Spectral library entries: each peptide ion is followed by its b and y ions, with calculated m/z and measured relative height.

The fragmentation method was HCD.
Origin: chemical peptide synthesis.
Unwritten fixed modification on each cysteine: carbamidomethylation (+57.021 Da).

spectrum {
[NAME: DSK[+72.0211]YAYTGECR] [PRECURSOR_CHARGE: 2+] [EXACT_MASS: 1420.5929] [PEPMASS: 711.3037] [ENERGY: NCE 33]
# Peak m/z  relative abundance  annotation
175.119  27  y1
203.066  5  b2
403.182  100  b3
566.246  9  b4
637.283  4  b5
}

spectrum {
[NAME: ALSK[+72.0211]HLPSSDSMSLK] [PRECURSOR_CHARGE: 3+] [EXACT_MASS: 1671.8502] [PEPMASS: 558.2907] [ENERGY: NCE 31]
# Peak m/z  relative abundance  annotation
147.113  15  y1
185.128  36  b2
260.197  10  y2
272.160  5  b3
283.154  1  y5^2
305.171  3  b5^2
347.229  8  y3
384.184  1  y7^2
410.240  1  b7^2
472.277  2  b4
476.226  26  y9^2
478.269  3  y4
554.785  2  b10^2
565.301  18  y5
601.298  14  y11^2
609.336  20  b5
663.822  2  b12^2
680.328  10  y6
701.356  12  y12^2
707.338  1  b13^2
722.420  13  b6
744.872  35  y13^2
767.360  17  y7
801.414  12  y14^2
854.392  27  y8
906.504  1  b8
951.445  100  y9
1064.529  18  y10
1195.595  1  b11
1201.588  3  y11
}

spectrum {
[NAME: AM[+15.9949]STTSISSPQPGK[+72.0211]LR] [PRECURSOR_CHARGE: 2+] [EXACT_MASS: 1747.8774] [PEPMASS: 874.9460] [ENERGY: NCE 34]
# Peak m/z  relative abundance  annotation
175.119  15  y1
219.080  19  b2
288.203  6  y2
306.112  6  b3
407.159  2  b4
488.319  3  y3
545.341  2  y4
642.393  46  y5
770.452  3  y6
867.505  64  y7
954.537  32  y8
1041.569  100  y9
1154.653  28  y10
1241.685  39  y11
1342.733  26  y12
1443.780  10  y13
1530.812  16  y14
}

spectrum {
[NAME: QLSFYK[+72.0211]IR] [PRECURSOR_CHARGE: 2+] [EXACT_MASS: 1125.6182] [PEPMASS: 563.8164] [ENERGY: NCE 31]
# Peak m/z  relative abundance  annotation
175.119  41  y1
242.150  12  b2
288.203  25  y2
326.195  8  y4^2
329.182  3  b3
399.729  4  y5^2
420.219  1  b6^2
488.319  31  y3
651.382  67  y4
798.451  32  y5
885.483  100  y6
952.514  1  b7
998.567  8  y7
}